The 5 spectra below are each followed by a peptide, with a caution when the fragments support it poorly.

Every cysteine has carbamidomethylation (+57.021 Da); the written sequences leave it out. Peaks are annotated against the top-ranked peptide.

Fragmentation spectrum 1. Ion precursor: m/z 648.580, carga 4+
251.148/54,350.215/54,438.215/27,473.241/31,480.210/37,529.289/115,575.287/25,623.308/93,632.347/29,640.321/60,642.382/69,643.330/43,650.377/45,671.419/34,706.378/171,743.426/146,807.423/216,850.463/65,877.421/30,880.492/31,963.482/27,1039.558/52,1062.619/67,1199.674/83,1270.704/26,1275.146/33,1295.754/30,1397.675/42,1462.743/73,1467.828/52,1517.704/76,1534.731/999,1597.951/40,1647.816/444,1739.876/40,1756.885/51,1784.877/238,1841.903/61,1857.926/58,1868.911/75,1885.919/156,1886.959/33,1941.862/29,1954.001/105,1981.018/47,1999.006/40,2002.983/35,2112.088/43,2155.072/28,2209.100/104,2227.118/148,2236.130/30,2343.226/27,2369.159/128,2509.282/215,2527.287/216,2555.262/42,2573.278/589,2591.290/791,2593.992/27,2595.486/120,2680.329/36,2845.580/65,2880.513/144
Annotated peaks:
y4	480.21
y6	706.38
y7	807.42
y9++	529.29
b6++	438.22
b12	1534.73
b13	1647.82
b14	1784.88
b15	1885.92
b16	1999.01
b17	2112.09
b18	2227.12
y5-H2O	575.29
y6-CH4SO	642.38
y7-CH4SO	743.43
y8-CH4SO	880.49
y9-H2O	1039.56
b12-NH3	1517.70
b18-H2O	2209.10
a14	1756.89
a15	1857.93
precursor	2591.29
int. LH	251.15
Match: HRWFFTYARPGDLHTLLDM[Oxidation]AK (confidence 90%)

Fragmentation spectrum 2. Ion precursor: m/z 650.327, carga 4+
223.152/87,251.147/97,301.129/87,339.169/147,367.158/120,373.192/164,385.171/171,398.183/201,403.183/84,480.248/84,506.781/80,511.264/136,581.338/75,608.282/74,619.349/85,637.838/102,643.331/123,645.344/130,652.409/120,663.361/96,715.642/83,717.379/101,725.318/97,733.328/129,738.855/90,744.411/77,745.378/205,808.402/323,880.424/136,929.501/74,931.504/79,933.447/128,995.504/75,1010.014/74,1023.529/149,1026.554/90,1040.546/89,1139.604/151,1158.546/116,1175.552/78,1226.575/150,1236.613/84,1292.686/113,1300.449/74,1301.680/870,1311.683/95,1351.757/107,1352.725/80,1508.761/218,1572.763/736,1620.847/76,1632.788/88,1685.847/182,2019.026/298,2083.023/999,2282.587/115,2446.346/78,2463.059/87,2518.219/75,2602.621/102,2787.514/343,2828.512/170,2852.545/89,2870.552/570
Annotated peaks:
y5	645.34
y6	808.40
y13	1572.76
y14	1685.85
y17	2083.02
b4	403.18
y5-CH4SO	581.34
y13-CH4SO	1508.76
y17-CH4SO	2019.03
b4-H2O	385.17
int. PYH	398.18
int. LPYH	511.26
int. PYHIPH	745.38
Match: ETATLPYHIPHLACSVYHM[Oxidation]TLK (confidence 90%)

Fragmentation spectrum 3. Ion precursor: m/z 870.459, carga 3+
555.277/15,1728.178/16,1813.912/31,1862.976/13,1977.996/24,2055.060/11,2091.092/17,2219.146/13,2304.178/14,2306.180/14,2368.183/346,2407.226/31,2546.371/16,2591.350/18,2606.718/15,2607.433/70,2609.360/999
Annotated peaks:
y15	1813.91
y17	2055.06
y20	2368.18
y20-CH4SO	2304.18
precursor	2609.36
int. PTDIQ	555.28
Match: LKPTDIQPDIFSYLLHLM[Oxidation]YTGK (confidence 60%)

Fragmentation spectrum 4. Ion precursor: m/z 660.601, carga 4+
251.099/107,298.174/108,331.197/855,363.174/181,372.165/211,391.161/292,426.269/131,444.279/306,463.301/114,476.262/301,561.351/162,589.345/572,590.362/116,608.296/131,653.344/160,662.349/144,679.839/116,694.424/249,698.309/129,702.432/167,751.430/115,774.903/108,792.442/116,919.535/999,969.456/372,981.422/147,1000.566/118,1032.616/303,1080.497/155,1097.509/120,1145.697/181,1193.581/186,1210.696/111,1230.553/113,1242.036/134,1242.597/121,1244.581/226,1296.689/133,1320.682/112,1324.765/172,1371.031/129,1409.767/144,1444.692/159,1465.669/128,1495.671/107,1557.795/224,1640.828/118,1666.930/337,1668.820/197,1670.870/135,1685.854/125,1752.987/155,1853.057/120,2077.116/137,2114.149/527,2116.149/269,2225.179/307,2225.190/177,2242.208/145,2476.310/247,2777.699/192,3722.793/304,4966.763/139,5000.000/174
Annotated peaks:
y3	331.20
y4	444.28
y6	694.42
y8	919.54
y9	1032.62
y10	1145.70
y15	1752.99
y18	2114.15
y19	2242.21
y21	2476.31
b2	251.10
b11++	698.31
y4-H2O	426.27
y19-NH3	2225.19
int. IPS	298.17
int. PQH	363.17
int. SHF	372.17
int. FQD	391.16
int. HVLL	463.30
int. LPQH	476.26
int. PQHII	589.35
Match: YSFQDFVSHFHVLLPQHIIPSK (confidence 99%)

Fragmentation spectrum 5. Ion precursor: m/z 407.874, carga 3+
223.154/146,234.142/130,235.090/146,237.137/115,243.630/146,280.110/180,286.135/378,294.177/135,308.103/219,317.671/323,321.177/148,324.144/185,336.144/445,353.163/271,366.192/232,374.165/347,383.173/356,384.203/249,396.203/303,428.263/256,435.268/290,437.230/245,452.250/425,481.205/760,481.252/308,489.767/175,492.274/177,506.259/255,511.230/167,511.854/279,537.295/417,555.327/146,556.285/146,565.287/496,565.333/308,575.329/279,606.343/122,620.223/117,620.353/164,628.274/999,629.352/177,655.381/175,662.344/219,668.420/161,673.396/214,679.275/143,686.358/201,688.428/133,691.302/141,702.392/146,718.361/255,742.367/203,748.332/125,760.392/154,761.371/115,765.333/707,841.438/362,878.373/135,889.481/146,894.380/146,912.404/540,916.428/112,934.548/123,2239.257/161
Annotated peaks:
y2	234.14
y3	321.18
y4	481.21
y5	628.27
y6	765.33
y6++	383.17
y7	912.40
y6-H2O++	374.17
y7-H2O	894.38
int. VFH	384.20
int. PVFH	481.25
Match: LPVFHFCSSK (confidence 99%)

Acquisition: The sample was sourced from Mus musculus. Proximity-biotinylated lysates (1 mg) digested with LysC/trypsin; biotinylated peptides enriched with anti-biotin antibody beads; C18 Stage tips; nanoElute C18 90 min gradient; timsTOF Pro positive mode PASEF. Digestion of the proteins employed trypsin. Instrument of acquisition: timsTOF Pro. Peaks come from MaxQuant's processed lists, in which most multiply charged fragments are given as 1+.